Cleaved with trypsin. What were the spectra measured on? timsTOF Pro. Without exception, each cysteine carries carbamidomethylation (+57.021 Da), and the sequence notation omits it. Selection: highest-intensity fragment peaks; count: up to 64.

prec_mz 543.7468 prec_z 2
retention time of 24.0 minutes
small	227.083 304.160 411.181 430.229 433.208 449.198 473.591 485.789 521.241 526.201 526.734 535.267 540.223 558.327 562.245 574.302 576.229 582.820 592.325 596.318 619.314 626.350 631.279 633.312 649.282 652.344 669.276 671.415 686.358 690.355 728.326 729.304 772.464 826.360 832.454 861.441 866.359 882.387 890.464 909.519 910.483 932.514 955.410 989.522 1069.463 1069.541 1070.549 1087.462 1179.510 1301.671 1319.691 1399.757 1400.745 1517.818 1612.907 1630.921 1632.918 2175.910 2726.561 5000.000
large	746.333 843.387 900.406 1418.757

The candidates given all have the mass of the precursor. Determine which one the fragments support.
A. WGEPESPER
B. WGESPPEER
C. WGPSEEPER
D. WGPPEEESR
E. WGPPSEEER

E, sequence WGPPSEEER. The b and y ion matches total 3 for A, 4 for B, 4 for C, 4 for D and 7 for E.

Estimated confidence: 0.99
Identified fragments: y2 (304.160), y3 (433.208), y4 (562.245), y5-H2O (631.279), y5 (649.282), internal-PPSEEE (669.276), y6-H2O (728.326), y6-NH3 (729.304), y6 (746.333), y7-NH3 (826.360), y7 (843.387), y8-H2O (882.387), y8 (900.406)